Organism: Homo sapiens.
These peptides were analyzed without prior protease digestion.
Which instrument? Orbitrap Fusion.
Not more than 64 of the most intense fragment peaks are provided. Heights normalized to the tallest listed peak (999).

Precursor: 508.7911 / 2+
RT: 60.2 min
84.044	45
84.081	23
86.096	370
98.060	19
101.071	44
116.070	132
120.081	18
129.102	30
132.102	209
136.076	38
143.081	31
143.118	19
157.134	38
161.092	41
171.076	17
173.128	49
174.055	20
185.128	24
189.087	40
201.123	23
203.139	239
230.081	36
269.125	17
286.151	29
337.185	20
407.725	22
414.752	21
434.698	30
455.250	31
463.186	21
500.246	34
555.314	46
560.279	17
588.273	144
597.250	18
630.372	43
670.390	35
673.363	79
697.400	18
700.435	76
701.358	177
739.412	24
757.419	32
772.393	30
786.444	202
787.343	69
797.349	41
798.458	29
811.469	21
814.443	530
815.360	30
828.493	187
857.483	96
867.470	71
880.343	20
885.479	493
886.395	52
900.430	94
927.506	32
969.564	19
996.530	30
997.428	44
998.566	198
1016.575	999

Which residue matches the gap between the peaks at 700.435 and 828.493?
A residue mass of 128.059, that of glutamine (Q), matches the observed gap of 128.058.

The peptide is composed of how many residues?
Number of residues: 9.

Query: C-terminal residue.
L/I, that is, leucine or isoleucine.

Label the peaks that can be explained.
prec: 1016.575
b7: 814.443
b8: 885.479
Imm-L/I: 86.096
y2: 203.139
y1: 132.102
a7: 786.444
y7: 828.493
b6: 701.358
b5: 588.273
a8: 857.483
a6: 673.363
y6: 700.435
b8-H2O: 867.470
Imm-Q-NH3: 84.044
Imm-Q: 101.071
a2: 161.092
b2: 189.087
y2-H2O: 185.128
b7 2+: 407.725
y7 2+: 414.752
y7-NH3: 811.469
b2-H2O: 171.076
a5: 560.279

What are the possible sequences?
STQDRLIAL 0.99

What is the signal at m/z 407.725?
The identity of the m/z 407.725 peak is b7 2+: the first 7 residues (STQDRLI), charge 2+.